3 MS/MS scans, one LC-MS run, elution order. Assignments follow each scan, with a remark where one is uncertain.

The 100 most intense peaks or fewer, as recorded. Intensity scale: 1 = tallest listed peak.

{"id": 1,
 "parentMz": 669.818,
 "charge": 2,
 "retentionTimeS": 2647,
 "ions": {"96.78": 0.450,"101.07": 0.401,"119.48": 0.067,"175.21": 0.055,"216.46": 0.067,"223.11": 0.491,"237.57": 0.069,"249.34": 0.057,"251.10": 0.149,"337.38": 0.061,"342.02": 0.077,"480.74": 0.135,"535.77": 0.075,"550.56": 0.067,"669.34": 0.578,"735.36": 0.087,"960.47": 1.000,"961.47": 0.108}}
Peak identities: {"735.36": "y7", "960.47": "y9 +PQ", "480.74": "y9++", "251.10": "b2 +SY", "535.77": "y10-H2O++", "223.11": "a2", "101.07": "immonium Q", "961.47": "y9 isotope"}
Suggested sequence: SYQPQTEAATSR (highly likely)
Elemental formula: C55H87N17O22
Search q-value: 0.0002
Order not fixed by the main ion series: S1-Y2, P4-Q5, T6-R12

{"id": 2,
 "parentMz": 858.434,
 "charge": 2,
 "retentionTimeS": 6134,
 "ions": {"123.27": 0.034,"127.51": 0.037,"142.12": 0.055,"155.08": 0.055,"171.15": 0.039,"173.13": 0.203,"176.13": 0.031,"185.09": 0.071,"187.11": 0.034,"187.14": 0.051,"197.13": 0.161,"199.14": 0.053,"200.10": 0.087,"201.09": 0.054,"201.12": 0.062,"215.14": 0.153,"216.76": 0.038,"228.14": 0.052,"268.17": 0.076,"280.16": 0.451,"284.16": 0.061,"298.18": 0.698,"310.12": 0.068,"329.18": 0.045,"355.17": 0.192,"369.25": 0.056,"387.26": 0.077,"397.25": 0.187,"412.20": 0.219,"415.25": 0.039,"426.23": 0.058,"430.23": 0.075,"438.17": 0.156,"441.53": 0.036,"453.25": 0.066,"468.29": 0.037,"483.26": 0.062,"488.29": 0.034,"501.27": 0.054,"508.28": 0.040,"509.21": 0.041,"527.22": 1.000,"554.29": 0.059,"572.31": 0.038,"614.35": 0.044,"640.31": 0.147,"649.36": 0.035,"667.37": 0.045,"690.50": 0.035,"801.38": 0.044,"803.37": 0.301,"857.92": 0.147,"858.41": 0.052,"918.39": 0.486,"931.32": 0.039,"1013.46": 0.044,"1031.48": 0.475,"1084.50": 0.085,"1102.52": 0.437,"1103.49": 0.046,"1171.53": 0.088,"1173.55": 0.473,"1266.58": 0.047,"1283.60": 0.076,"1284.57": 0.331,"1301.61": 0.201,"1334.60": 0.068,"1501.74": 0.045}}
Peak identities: {"1173.55": "y9", "1501.74": "y12 +QSL", "215.14": "b2 +TL", "430.23": "b4 +QS", "197.13": "b2-H2O", "187.14": "a2"}
Suggested sequence: TLQSLFTIEYM[Oxidation]EPK (about even)

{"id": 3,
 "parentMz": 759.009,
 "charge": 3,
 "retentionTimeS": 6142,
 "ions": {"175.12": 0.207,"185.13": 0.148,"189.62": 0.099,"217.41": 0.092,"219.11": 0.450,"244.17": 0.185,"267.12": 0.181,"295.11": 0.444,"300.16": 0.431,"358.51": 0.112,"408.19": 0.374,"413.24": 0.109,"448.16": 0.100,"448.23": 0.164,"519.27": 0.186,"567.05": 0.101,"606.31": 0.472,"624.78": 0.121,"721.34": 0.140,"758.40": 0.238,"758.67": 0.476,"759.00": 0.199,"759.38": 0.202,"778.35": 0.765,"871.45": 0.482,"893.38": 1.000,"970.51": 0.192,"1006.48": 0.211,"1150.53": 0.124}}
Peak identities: {"175.12": "y1 +R", "448.23": "y4 +AAM", "519.27": "y5 +A", "606.31": "y6 +S", "721.34": "y7 +D", "778.35": "y8 +G", "893.38": "y9 +D", "1150.53": "y12 +GSI", "295.11": "b2 +YM", "408.19": "b3 +L", "267.12": "a2", "759.00": "parent+++"}
Suggested sequence: YMLVDGQGNFGSIDGDSAAAMR (highly likely)
Elemental formula: C95H147N27O34S2
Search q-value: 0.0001
Order not fixed by the main ion series: Y1-M2, V4-F10, G11-I13, A19-M21

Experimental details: Species in the dataset: Escherichia coli and Bacillus subtilis subsp. subtilis 6051-HGW. Conditions of this sample: strain: K12; material: cells; medium: M9 minimal medium with glucose; treatment: glucose-2-13C labeling; dose: 0% 13C2 glucose (natural abundance). Protease used: trypsin. Recorded with HCD fragmentation (instrument: Q Exactive Plus).